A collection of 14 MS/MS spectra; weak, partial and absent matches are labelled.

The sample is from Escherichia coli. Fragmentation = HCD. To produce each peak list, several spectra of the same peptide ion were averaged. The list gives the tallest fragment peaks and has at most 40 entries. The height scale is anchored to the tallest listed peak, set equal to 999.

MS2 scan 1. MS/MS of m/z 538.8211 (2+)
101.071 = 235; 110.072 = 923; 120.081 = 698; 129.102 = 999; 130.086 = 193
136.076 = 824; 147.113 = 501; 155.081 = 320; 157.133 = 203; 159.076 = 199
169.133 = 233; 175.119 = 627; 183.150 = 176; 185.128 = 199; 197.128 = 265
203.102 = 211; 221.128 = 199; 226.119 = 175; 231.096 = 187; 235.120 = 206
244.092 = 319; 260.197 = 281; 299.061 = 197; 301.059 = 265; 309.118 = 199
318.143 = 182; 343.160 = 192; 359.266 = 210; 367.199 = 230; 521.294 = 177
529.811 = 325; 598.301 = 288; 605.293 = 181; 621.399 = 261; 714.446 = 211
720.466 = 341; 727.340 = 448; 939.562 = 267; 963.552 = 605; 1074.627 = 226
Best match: IN(deam)QVYVVLK
Confidence: 99%
Not ruled out: none found
Formula: C51H85N11O14 | Matched intensity: 38% | Bond coverage: 6 of 8 | Organism: Escherichia coli
Labelled peaks:
101.071 = 235 "Q immonium"; 110.072 = 923 "none"; 120.081 = 698 "none"; 129.102 = 999 "y1-H2O"; 130.086 = 193 "y1-NH3"
136.076 = 824 "Y immonium"; 147.113 = 501 "y1"; 155.081 = 320 "none"; 157.133 = 203 "none"; 159.076 = 199 "none"
169.133 = 233 "none"; 175.119 = 627 "none"; 183.150 = 176 "none"; 185.128 = 199 "none"; 197.128 = 265 "none"
203.102 = 211 "none"; 221.128 = 199 "none"; 226.119 = 175 "none"; 231.096 = 187 "none"; 235.120 = 206 "none"
244.092 = 319 "none"; 260.197 = 281 "y2"; 299.061 = 197 "none"; 301.059 = 265 "none"; 309.118 = 199 "none"
318.143 = 182 "none"; 343.160 = 192 "int N(deam)QV"; 359.266 = 210 "y3"; 367.199 = 230 "none"; 521.294 = 177 "none"
529.811 = 325 "precursor-H2O 2+"; 598.301 = 288 "none"; 605.293 = 181 "none"; 621.399 = 261 "y5"; 714.446 = 211 "none"
720.466 = 341 "y6"; 727.340 = 448 "none"; 939.562 = 267 "none"; 963.552 = 605 "y8"; 1074.627 = 226 "none"

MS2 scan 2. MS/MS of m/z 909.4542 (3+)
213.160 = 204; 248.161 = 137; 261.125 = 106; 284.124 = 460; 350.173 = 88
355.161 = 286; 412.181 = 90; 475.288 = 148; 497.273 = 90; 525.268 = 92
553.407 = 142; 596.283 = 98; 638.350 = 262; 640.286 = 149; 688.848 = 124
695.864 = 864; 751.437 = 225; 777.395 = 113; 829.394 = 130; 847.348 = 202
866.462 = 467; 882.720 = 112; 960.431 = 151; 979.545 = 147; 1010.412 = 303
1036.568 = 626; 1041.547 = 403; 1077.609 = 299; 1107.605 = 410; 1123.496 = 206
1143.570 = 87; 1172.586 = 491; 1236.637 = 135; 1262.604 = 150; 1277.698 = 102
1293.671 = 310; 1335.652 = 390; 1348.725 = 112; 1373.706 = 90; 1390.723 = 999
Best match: IVIKVN(deam)EDEMYPGEAGIDIYN(deam)LTK
Confidence: 90%
Not ruled out: none found
Formula: C122H192N26O42S | Matched intensity: 19% | Bond coverage: 6 of 23 | Organism: Escherichia coli
Labelled peaks:
213.160 = 204 "b2"; 248.161 = 137 "y2"; 261.125 = 106 "none"; 284.124 = 460 "none"; 350.173 = 88 "none"
355.161 = 286 "none"; 412.181 = 90 "none"; 475.288 = 148 "none"; 497.273 = 90 "none"; 525.268 = 92 "none"
553.407 = 142 "b5"; 596.283 = 98 "none"; 638.350 = 262 "none"; 640.286 = 149 "none"; 688.848 = 124 "none"
695.864 = 864 "none"; 751.437 = 225 "none"; 777.395 = 113 "none"; 829.394 = 130 "none"; 847.348 = 202 "none"
866.462 = 467 "none"; 882.720 = 112 "none"; 960.431 = 151 "none"; 979.545 = 147 "none"; 1010.412 = 303 "none"
1036.568 = 626 "none"; 1041.547 = 403 "b9"; 1077.609 = 299 "none"; 1107.605 = 410 "none"; 1123.496 = 206 "none"
1143.570 = 87 "none"; 1172.586 = 491 "b10"; 1236.637 = 135 "none"; 1262.604 = 150 "none"; 1277.698 = 102 "none"
1293.671 = 310 "none"; 1335.652 = 390 "b11"; 1348.725 = 112 "none"; 1373.706 = 90 "y13-H2O"; 1390.723 = 999 "none"

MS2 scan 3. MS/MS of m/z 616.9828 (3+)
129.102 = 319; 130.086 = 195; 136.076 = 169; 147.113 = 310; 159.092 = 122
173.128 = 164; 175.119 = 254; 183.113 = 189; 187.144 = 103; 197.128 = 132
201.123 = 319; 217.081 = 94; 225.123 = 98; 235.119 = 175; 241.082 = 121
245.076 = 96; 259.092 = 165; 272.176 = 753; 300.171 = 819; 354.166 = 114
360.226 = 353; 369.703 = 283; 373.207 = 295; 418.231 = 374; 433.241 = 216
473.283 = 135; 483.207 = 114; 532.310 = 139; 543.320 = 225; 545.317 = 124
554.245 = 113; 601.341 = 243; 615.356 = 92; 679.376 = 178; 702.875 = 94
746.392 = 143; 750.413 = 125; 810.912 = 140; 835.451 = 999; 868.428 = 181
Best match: IDESGFDIRLEVDGGVK
Confidence: 90%
Not ruled out: none found
Formula: C80H129N21O29 | Matched intensity: 25% | Bond coverage: 7 of 16 | Organism: Escherichia coli
Labelled peaks:
129.102 = 319 "y1-H2O"; 130.086 = 195 "y1-NH3"; 136.076 = 169 "none"; 147.113 = 310 "y1"; 159.092 = 122 "none"
173.128 = 164 "none"; 175.119 = 254 "none"; 183.113 = 189 "none"; 187.144 = 103 "none"; 197.128 = 132 "none"
201.123 = 319 "a2"; 217.081 = 94 "none"; 225.123 = 98 "none"; 235.119 = 175 "none"; 241.082 = 121 "none"
245.076 = 96 "none"; 259.092 = 165 "none"; 272.176 = 753 "none"; 300.171 = 819 "none"; 354.166 = 114 "none"
360.226 = 353 "y4"; 369.703 = 283 "none"; 373.207 = 295 "none"; 418.231 = 374 "none"; 433.241 = 216 "none"
473.283 = 135 "none"; 483.207 = 114 "none"; 532.310 = 139 "none"; 543.320 = 225 "y10 2+"; 545.317 = 124 "none"
554.245 = 113 "none"; 601.341 = 243 "none"; 615.356 = 92 "none"; 679.376 = 178 "none"; 702.875 = 94 "y13 2+"
746.392 = 143 "y14 2+"; 750.413 = 125 "none"; 810.912 = 140 "y15 2+"; 835.451 = 999 "none"; 868.428 = 181 "y16 2+"

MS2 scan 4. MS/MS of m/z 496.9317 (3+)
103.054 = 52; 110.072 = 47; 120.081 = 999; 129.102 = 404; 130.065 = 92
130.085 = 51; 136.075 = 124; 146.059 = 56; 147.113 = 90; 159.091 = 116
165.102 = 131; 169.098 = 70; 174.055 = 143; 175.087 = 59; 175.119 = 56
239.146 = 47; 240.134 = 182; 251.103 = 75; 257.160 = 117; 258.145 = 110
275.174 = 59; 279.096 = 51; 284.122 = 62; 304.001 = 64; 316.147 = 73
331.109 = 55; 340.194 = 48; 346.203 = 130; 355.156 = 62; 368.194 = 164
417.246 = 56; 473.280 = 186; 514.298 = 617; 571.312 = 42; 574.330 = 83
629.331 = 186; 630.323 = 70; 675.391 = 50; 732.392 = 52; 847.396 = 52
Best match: KEALEWGTTGAGLR
Confidence: 99%
Not ruled out: none found
Formula: C65H105N19O21 | Matched intensity: 17% | Bond coverage: 7 of 13 | Organism: Escherichia coli
Labelled peaks:
103.054 = 52 "none"; 110.072 = 47 "none"; 120.081 = 999 "none"; 129.102 = 404 "none"; 130.065 = 92 "none"
130.085 = 51 "none"; 136.075 = 124 "none"; 146.059 = 56 "none"; 147.113 = 90 "none"; 159.091 = 116 "W immonium"
165.102 = 131 "none"; 169.098 = 70 "none"; 174.055 = 143 "none"; 175.087 = 59 "none"; 175.119 = 56 "y1"
239.146 = 47 "none"; 240.134 = 182 "b2-H2O"; 251.103 = 75 "none"; 257.160 = 117 "none"; 258.145 = 110 "b2"
275.174 = 59 "none"; 279.096 = 51 "none"; 284.122 = 62 "none"; 304.001 = 64 "none"; 316.147 = 73 "none"
331.109 = 55 "none"; 340.194 = 48 "none"; 346.203 = 130 "none"; 355.156 = 62 "none"; 368.194 = 164 "none"
417.246 = 56 "none"; 473.280 = 186 "y5"; 514.298 = 617 "none"; 571.312 = 42 "b5"; 574.330 = 83 "y6"
629.331 = 186 "none"; 630.323 = 70 "none"; 675.391 = 50 "y7"; 732.392 = 52 "y8"; 847.396 = 52 "none"

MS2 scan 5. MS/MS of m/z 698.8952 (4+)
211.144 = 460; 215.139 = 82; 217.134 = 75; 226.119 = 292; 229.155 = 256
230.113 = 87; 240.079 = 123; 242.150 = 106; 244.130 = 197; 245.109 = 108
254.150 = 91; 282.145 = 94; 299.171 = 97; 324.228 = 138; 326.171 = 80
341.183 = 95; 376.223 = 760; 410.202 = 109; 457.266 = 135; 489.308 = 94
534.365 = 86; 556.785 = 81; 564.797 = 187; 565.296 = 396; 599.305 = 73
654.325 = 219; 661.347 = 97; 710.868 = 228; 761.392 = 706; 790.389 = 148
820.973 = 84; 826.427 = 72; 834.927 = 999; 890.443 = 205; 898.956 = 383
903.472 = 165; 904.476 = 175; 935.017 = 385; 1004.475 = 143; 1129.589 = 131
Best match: IVDGAELLIPMAGLINKEDELARLAK
Confidence: 60%
Not ruled out: none found
Labelled peaks:
211.144 = 460 "none"; 215.139 = 82 "none"; 217.134 = 75 "none"; 226.119 = 292 "none"; 229.155 = 256 "none"
230.113 = 87 "none"; 240.079 = 123 "none"; 242.150 = 106 "none"; 244.130 = 197 "none"; 245.109 = 108 "none"
254.150 = 91 "none"; 282.145 = 94 "none"; 299.171 = 97 "none"; 324.228 = 138 "none"; 326.171 = 80 "none"
341.183 = 95 "none"; 376.223 = 760 "none"; 410.202 = 109 "none"; 457.266 = 135 "none"; 489.308 = 94 "none"
534.365 = 86 "none"; 556.785 = 81 "none"; 564.797 = 187 "none"; 565.296 = 396 "none"; 599.305 = 73 "none"
654.325 = 219 "none"; 661.347 = 97 "none"; 710.868 = 228 "none"; 761.392 = 706 "none"; 790.389 = 148 "none"
820.973 = 84 "y15 2+"; 826.427 = 72 "none"; 834.927 = 999 "none"; 890.443 = 205 "none"; 898.956 = 383 "none"
903.472 = 165 "none"; 904.476 = 175 "none"; 935.017 = 385 "y17 2+"; 1004.475 = 143 "none"; 1129.589 = 131 "none"

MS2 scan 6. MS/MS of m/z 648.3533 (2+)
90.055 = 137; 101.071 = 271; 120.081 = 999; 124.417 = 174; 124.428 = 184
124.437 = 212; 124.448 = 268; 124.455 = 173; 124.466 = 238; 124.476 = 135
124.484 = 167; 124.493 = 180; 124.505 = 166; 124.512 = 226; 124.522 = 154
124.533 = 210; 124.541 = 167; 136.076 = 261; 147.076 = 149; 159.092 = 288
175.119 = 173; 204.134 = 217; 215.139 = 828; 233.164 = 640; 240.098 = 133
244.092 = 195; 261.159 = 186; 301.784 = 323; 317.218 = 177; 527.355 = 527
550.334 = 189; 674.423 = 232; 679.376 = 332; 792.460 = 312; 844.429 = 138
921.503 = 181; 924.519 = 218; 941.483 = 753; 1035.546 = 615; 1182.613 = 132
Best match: IFNELEVIYR
Confidence: 99%
Not ruled out: none found
Formula: C61H94N14O17 | Matched intensity: 37% | Bond coverage: 7 of 9
Labelled peaks:
90.055 = 137 "none"; 101.071 = 271 "none"; 120.081 = 999 "F immonium"; 124.417 = 174 "none"; 124.428 = 184 "none"
124.437 = 212 "none"; 124.448 = 268 "none"; 124.455 = 173 "none"; 124.466 = 238 "none"; 124.476 = 135 "none"
124.484 = 167 "none"; 124.493 = 180 "none"; 124.505 = 166 "none"; 124.512 = 226 "none"; 124.522 = 154 "none"
124.533 = 210 "none"; 124.541 = 167 "none"; 136.076 = 261 "Y immonium"; 147.076 = 149 "none"; 159.092 = 288 "none"
175.119 = 173 "y1"; 204.134 = 217 "none"; 215.139 = 828 "none"; 233.164 = 640 "a2"; 240.098 = 133 "none"
244.092 = 195 "int NE"; 261.159 = 186 "b2"; 301.784 = 323 "none"; 317.218 = 177 "none"; 527.355 = 527 "none"
550.334 = 189 "y4"; 674.423 = 232 "none"; 679.376 = 332 "y5"; 792.460 = 312 "y6"; 844.429 = 138 "none"
921.503 = 181 "y7"; 924.519 = 218 "none"; 941.483 = 753 "none"; 1035.546 = 615 "y8"; 1182.613 = 132 "y9"

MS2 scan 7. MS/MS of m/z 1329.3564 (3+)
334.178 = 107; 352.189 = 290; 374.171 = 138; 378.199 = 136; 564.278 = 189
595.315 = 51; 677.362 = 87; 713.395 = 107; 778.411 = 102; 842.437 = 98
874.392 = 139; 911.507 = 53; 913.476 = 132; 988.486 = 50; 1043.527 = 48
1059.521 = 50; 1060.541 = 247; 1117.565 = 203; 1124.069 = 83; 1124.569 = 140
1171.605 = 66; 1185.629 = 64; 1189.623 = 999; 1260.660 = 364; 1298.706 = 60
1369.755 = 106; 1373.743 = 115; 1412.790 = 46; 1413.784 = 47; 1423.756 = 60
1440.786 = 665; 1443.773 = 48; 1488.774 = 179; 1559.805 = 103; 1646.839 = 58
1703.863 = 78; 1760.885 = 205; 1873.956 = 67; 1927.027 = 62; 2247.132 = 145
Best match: KASQNAIEAFGPLLPEFLGGSADLAPSNLTLWSGSKAIN(deam)
Confidence: 80%
Not ruled out: KASQNAIEAFGPLLPEFLGGSADLAPSN(deam)LTLWSGSKAIN, 10%
Organism: Escherichia coli
Labelled peaks under the best match:
334.178 = 107 "none"; 352.189 = 290 "none"; 374.171 = 138 "int PEF"; 378.199 = 136 "none"; 564.278 = 189 "none"
595.315 = 51 "none"; 677.362 = 87 "none"; 713.395 = 107 "b7"; 778.411 = 102 "none"; 842.437 = 98 "b8"
874.392 = 139 "none"; 911.507 = 53 "none"; 913.476 = 132 "b9"; 988.486 = 50 "none"; 1043.527 = 48 "b10-NH3"
1059.521 = 50 "none"; 1060.541 = 247 "b10"; 1117.565 = 203 "b11"; 1124.069 = 83 "none"; 1124.569 = 140 "none"
1171.605 = 66 "none"; 1185.629 = 64 "none"; 1189.623 = 999 "none"; 1260.660 = 364 "none"; 1298.706 = 60 "none"
1369.755 = 106 "none"; 1373.743 = 115 "none"; 1412.790 = 46 "a14"; 1413.784 = 47 "a14 M+1"; 1423.756 = 60 "b14-NH3"
1440.786 = 665 "b14"; 1443.773 = 48 "none"; 1488.774 = 179 "y14"; 1559.805 = 103 "y15"; 1646.839 = 58 "b32-NH3 2+"
1703.863 = 78 "none"; 1760.885 = 205 "none"; 1873.956 = 67 "none"; 1927.027 = 62 "b18"; 2247.132 = 145 "none"

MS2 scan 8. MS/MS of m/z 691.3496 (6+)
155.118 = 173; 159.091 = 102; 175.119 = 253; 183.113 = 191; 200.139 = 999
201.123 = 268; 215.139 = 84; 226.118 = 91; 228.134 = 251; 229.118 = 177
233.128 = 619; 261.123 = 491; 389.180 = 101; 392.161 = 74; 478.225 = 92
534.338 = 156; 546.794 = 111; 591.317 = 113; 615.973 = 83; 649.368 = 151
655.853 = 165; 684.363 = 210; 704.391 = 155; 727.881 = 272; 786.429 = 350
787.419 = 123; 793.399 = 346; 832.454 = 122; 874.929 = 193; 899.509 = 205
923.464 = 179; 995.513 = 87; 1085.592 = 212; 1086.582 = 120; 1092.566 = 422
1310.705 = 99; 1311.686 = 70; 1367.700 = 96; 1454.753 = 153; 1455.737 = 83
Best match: IIGNAM(ox)TRGNPC(cam)VEAVLEKN(deam)IPYMSGPQWLHDFVLR
Confidence: 40%
Not ruled out: IIGN(deam)AM(ox)TRGNPC(cam)VEAVLEKNIPYMSGPQWLHDFVLR, 30%; IIGNAM(ox)TRGN(deam)PC(cam)VEAVLEKNIPYMSGPQWLHDFVLR, 20%
Organism: Escherichia coli
Labelled peaks under the best match:
155.118 = 173 "none"; 159.091 = 102 "W immonium"; 175.119 = 253 "y1"; 183.113 = 191 "none"; 200.139 = 999 "none"
201.123 = 268 "int VE-CO"; 215.139 = 84 "none"; 226.118 = 91 "int PQ"; 228.134 = 251 "none"; 229.118 = 177 "int VE"
233.128 = 619 "int PY-CO"; 261.123 = 491 "int PY"; 389.180 = 101 "none"; 392.161 = 74 "int PYM"; 478.225 = 92 "none"
534.338 = 156 "y4"; 546.794 = 111 "none"; 591.317 = 113 "none"; 615.973 = 83 "y15 3+"; 649.368 = 151 "y5"
655.853 = 165 "y10 2+"; 684.363 = 210 "y11 2+"; 704.391 = 155 "none"; 727.881 = 272 "y12 2+"; 786.429 = 350 "y6"
787.419 = 123 "y6 M+1"; 793.399 = 346 "y13 2+"; 832.454 = 122 "none"; 874.929 = 193 "y14 2+"; 899.509 = 205 "y7"
923.464 = 179 "y15 2+"; 995.513 = 87 "none"; 1085.592 = 212 "y8"; 1086.582 = 120 "y8 M+1"; 1092.566 = 422 "y18-H2O 2+"
1310.705 = 99 "y10"; 1311.686 = 70 "none"; 1367.700 = 96 "none"; 1454.753 = 153 "y12"; 1455.737 = 83 "y12 M+1"

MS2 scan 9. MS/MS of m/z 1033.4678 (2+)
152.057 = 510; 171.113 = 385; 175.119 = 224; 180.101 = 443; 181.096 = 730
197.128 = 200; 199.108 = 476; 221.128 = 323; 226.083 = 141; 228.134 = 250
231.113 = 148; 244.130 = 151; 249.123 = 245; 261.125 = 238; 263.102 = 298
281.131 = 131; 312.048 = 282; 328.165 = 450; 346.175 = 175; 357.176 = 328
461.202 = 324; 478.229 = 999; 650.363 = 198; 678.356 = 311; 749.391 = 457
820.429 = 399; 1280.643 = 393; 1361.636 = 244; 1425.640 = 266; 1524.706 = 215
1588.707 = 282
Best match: INELAHAAM(ox)TNQDYPTFN
Confidence: 90%
Not ruled out: none found
Formula: C89H132N24O31S | Matched intensity: 51% | Bond coverage: 7 of 17 | Organism: Escherichia coli
Labelled peaks:
152.057 = 510 "none"; 171.113 = 385 "none"; 175.119 = 224 "none"; 180.101 = 443 "none"; 181.096 = 730 "none"
197.128 = 200 "none"; 199.108 = 476 "none"; 221.128 = 323 "none"; 226.083 = 141 "none"; 228.134 = 250 "b2"
231.113 = 148 "none"; 244.130 = 151 "none"; 249.123 = 245 "none"; 261.125 = 238 "none"; 263.102 = 298 "y2-NH3"
281.131 = 131 "none"; 312.048 = 282 "none"; 328.165 = 450 "int PTF-H2O"; 346.175 = 175 "int PTF"; 357.176 = 328 "b3"
461.202 = 324 "y4-NH3"; 478.229 = 999 "y4"; 650.363 = 198 "a6"; 678.356 = 311 "b6"; 749.391 = 457 "b7"
820.429 = 399 "b8"; 1280.643 = 393 "none"; 1361.636 = 244 "b13-CH4SO"; 1425.640 = 266 "b13"; 1524.706 = 215 "b14-CH4SO"
1588.707 = 282 "b14"

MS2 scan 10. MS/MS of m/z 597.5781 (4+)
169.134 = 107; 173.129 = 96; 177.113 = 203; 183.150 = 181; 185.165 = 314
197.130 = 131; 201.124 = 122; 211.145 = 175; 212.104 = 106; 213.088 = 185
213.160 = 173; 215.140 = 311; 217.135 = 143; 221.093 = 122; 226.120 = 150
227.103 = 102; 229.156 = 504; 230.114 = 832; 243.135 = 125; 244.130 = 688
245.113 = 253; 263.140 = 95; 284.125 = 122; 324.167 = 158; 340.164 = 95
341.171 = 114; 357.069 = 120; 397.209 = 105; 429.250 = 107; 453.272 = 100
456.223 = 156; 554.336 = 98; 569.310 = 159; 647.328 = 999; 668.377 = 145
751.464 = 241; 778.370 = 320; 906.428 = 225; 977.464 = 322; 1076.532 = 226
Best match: IVSAPFAIVGSIGVVAQMPNFNR
Confidence: 90%
Not ruled out: none found
Formula: C109H175N29O29S | Matched intensity: 45% | Bond coverage: 7 of 22 | Organism: Escherichia coli
Labelled peaks:
169.134 = 107 "none"; 173.129 = 96 "none"; 177.113 = 203 "none"; 183.150 = 181 "none"; 185.165 = 314 "a2"
197.130 = 131 "none"; 201.124 = 122 "none"; 211.145 = 175 "none"; 212.104 = 106 "none"; 213.088 = 185 "none"
213.160 = 173 "b2"; 215.140 = 311 "none"; 217.135 = 143 "none"; 221.093 = 122 "none"; 226.120 = 150 "int VGS-H2O"
227.103 = 102 "none"; 229.156 = 504 "none"; 230.114 = 832 "none"; 243.135 = 125 "none"; 244.130 = 688 "int VGS"
245.113 = 253 "none"; 263.140 = 95 "none"; 284.125 = 122 "none"; 324.167 = 158 "y5 2+"; 340.164 = 95 "none"
341.171 = 114 "none"; 357.069 = 120 "none"; 397.209 = 105 "none"; 429.250 = 107 "int PFAI"; 453.272 = 100 "none"
456.223 = 156 "none"; 554.336 = 98 "none"; 569.310 = 159 "y22 4+"; 647.328 = 999 "y5"; 668.377 = 145 "b7-H2O"
751.464 = 241 "none"; 778.370 = 320 "y6"; 906.428 = 225 "y7"; 977.464 = 322 "y8"; 1076.532 = 226 "y9"

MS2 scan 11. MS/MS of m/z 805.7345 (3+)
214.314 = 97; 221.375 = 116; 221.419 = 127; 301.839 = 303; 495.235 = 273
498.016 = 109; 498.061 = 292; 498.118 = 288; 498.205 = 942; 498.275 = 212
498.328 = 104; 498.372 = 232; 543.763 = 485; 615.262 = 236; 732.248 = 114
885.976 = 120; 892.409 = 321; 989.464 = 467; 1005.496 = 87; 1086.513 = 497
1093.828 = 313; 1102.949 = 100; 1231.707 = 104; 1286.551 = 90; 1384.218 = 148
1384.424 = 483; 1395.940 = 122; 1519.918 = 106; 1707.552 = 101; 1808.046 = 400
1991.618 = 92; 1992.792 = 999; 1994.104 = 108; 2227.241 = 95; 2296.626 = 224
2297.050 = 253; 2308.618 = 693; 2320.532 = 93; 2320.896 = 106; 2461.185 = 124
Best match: IKLSGELPS(ph)PLNPPPGC(cam)AFNAR
Confidence: 45%
Not ruled out: IKLS(ph)GELPSPLNPPPGC(cam)AFNAR, 15%
Labelled peaks under the best match:
214.314 = 97 "none"; 221.375 = 116 "none"; 221.419 = 127 "none"; 301.839 = 303 "none"; 495.235 = 273 "y9 2+"
498.016 = 109 "none"; 498.061 = 292 "none"; 498.118 = 288 "none"; 498.205 = 942 "none"; 498.275 = 212 "none"
498.328 = 104 "none"; 498.372 = 232 "none"; 543.763 = 485 "y10 2+"; 615.262 = 236 "none"; 732.248 = 114 "none"
885.976 = 120 "none"; 892.409 = 321 "y8"; 989.464 = 467 "y9"; 1005.496 = 87 "b9"; 1086.513 = 497 "y10"
1093.828 = 313 "none"; 1102.949 = 100 "none"; 1231.707 = 104 "b12-H3PO4"; 1286.551 = 90 "none"; 1384.218 = 148 "none"
1384.424 = 483 "none"; 1395.940 = 122 "none"; 1519.918 = 106 "none"; 1707.552 = 101 "none"; 1808.046 = 400 "none"
1991.618 = 92 "none"; 1992.792 = 999 "none"; 1994.104 = 108 "none"; 2227.241 = 95 "none"; 2296.626 = 224 "none"
2297.050 = 253 "none"; 2308.618 = 693 "none"; 2320.532 = 93 "none"; 2320.896 = 106 "none"; 2461.185 = 124 "none"

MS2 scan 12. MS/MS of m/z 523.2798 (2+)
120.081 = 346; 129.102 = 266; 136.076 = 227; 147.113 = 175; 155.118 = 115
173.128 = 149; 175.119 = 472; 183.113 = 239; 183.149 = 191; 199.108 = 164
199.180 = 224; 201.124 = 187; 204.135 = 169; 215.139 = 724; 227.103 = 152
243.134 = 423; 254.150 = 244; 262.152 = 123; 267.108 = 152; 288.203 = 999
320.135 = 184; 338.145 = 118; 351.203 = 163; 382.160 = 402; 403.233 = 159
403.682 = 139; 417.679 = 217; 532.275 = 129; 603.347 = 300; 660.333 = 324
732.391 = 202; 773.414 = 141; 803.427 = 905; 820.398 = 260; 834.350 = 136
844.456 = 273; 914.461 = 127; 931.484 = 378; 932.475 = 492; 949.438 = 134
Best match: IEAESLDLR
Confidence: 99%
Not ruled out: none found
Formula: C44H76N12O17 | Matched intensity: 49% | Bond coverage: 7 of 8 | Organism: Escherichia coli
Labelled peaks:
120.081 = 346 "none"; 129.102 = 266 "none"; 136.076 = 227 "none"; 147.113 = 175 "none"; 155.118 = 115 "none"
173.128 = 149 "int SL-CO"; 175.119 = 472 "y1"; 183.113 = 239 "int SL-H2O"; 183.149 = 191 "none"; 199.108 = 164 "none"
199.180 = 224 "none"; 201.124 = 187 "int SL"; 204.135 = 169 "none"; 215.139 = 724 "a2"; 227.103 = 152 "none"
243.134 = 423 "b2"; 254.150 = 244 "none"; 262.152 = 123 "none"; 267.108 = 152 "none"; 288.203 = 999 "y2"
320.135 = 184 "none"; 338.145 = 118 "none"; 351.203 = 163 "none"; 382.160 = 402 "none"; 403.233 = 159 "y3"
403.682 = 139 "none"; 417.679 = 217 "none"; 532.275 = 129 "none"; 603.347 = 300 "y5"; 660.333 = 324 "none"
732.391 = 202 "y6"; 773.414 = 141 "none"; 803.427 = 905 "y7"; 820.398 = 260 "none"; 834.350 = 136 "none"
844.456 = 273 "none"; 914.461 = 127 "y8-H2O"; 931.484 = 378 "none"; 932.475 = 492 "y8"; 949.438 = 134 "none"

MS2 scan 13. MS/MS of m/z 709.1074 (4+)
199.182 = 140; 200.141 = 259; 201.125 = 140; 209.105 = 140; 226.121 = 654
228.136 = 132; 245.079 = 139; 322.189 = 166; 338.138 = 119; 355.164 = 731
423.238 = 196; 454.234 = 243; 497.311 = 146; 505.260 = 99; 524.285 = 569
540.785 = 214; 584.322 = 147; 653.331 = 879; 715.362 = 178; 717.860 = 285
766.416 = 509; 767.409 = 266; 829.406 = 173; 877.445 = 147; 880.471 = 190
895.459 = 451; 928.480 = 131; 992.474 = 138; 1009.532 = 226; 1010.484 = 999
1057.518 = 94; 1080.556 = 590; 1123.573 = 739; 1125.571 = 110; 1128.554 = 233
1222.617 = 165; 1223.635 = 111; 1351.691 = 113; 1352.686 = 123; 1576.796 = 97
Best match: KAHYVLMN(deam)VEAPQEVIDELETTFR
Confidence: 99%
Not ruled out: none found
Formula: C126H197N31O41S | Matched intensity: 68% | Bond coverage: 11 of 23 | Organism: Escherichia coli
Labelled peaks:
199.182 = 140 "none"; 200.141 = 259 "b2"; 201.125 = 140 "none"; 209.105 = 140 "int AH"; 226.121 = 654 "int PQ"
228.136 = 132 "none"; 245.079 = 139 "int DE"; 322.189 = 166 "y2"; 338.138 = 119 "none"; 355.164 = 731 "int PQE"
423.238 = 196 "y3"; 454.234 = 243 "int PQEV"; 497.311 = 146 "none"; 505.260 = 99 "none"; 524.285 = 569 "y4"
540.785 = 214 "none"; 584.322 = 147 "none"; 653.331 = 879 "y5"; 715.362 = 178 "none"; 717.860 = 285 "none"
766.416 = 509 "y6"; 767.409 = 266 "y6 M+1"; 829.406 = 173 "none"; 877.445 = 147 "y7-H2O"; 880.471 = 190 "none"
895.459 = 451 "y7"; 928.480 = 131 "none"; 992.474 = 138 "y8-H2O"; 1009.532 = 226 "none"; 1010.484 = 999 "y8"
1057.518 = 94 "none"; 1080.556 = 590 "none"; 1123.573 = 739 "y9"; 1125.571 = 110 "none"; 1128.554 = 233 "none"
1222.617 = 165 "none"; 1223.635 = 111 "none"; 1351.691 = 113 "y11"; 1352.686 = 123 "y11 M+1"; 1576.796 = 97 "y13"

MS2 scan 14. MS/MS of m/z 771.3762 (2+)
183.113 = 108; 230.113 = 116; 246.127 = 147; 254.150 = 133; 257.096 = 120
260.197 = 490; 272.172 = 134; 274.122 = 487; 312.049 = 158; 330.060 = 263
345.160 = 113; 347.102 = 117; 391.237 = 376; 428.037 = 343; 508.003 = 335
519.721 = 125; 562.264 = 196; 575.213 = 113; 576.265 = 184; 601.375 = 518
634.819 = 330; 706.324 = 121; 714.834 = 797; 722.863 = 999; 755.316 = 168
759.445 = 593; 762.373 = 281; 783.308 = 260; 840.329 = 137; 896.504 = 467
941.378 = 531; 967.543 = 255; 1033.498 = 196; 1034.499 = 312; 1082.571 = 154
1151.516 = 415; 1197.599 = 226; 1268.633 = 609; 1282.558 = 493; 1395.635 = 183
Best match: IC(cam)ADDAHGTPIMLK
Confidence: 99%
Not ruled out: none found
Formula: C65H108N18O21S2 | Matched intensity: 72% | Bond coverage: 13 of 13 | Organism: Escherichia coli
Labelled peaks:
183.113 = 108 "none"; 230.113 = 116 "none"; 246.127 = 147 "a2"; 254.150 = 133 "none"; 257.096 = 120 "none"
260.197 = 490 "y2"; 272.172 = 134 "none"; 274.122 = 487 "b2"; 312.049 = 158 "none"; 330.060 = 263 "none"
345.160 = 113 "b3"; 347.102 = 117 "int C(cam)AD"; 391.237 = 376 "y3"; 428.037 = 343 "none"; 508.003 = 335 "none"
519.721 = 125 "b10 2+"; 562.264 = 196 "none"; 575.213 = 113 "b5"; 576.265 = 184 "b11 2+"; 601.375 = 518 "y5"
634.819 = 330 "y12 2+"; 706.324 = 121 "y13-NH3 2+"; 714.834 = 797 "y13 2+"; 722.863 = 999 "none"; 755.316 = 168 "a7"
759.445 = 593 "y7"; 762.373 = 281 "precursor-H2O 2+"; 783.308 = 260 "b7"; 840.329 = 137 "b8"; 896.504 = 467 "y8"
941.378 = 531 "b9"; 967.543 = 255 "y9"; 1033.498 = 196 "none"; 1034.499 = 312 "none"; 1082.571 = 154 "y10"
1151.516 = 415 "b11"; 1197.599 = 226 "y11"; 1268.633 = 609 "y12"; 1282.558 = 493 "b12"; 1395.635 = 183 "b13"